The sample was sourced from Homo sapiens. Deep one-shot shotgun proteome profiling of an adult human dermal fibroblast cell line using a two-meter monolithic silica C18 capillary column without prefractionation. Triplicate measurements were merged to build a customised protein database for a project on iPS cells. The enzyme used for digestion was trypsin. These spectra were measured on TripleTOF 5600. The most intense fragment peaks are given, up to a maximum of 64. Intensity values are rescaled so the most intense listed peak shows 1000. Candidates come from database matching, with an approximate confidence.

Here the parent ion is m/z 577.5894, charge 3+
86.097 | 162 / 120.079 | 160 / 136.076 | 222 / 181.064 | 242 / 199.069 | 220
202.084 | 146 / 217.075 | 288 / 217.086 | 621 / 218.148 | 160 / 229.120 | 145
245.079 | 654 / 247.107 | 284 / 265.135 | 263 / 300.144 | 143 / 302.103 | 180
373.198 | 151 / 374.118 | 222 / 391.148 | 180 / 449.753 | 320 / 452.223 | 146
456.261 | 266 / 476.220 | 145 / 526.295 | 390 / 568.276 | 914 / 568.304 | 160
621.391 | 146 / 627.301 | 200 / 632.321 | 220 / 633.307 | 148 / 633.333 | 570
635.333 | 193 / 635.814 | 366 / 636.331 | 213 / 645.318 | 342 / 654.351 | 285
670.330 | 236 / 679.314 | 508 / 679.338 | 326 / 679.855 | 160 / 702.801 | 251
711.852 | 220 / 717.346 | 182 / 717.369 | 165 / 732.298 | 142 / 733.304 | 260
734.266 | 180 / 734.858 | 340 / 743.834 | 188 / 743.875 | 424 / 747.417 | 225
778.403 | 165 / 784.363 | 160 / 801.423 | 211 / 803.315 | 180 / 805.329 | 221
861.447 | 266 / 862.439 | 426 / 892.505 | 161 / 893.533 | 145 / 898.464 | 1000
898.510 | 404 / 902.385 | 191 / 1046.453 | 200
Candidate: DEESGGGSNPFQHLEK, probability 90%
Modifications: none | Chemical formula: C72H107N21O29 | Precursor error: -4.6 ppm | Matched intensity: 30% | Cleavages seen: 7 of 15 | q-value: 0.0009 | Source protein: Coatomer subunit gamma-1 (COPG1, Q9Y678) | Protein positions: 9-24 | Residues whose order the peaks leave open: D1-E2, G5-N9, H13-K16
Fragment matches: 526.295 = y4 | 654.351 = y5 | 801.423 = y6 | 898.464 = y7 | 635.814 = y12^2 | 679.338 = y13^2 | 245.079 = b2 | 374.118 = b3 | 627.301 = y12-17^2 | 670.330 = y13-18^2 | 734.858 = y14-18^2 | 217.086 = a2 | 86.097 = imm. L/I | 120.079 = imm. F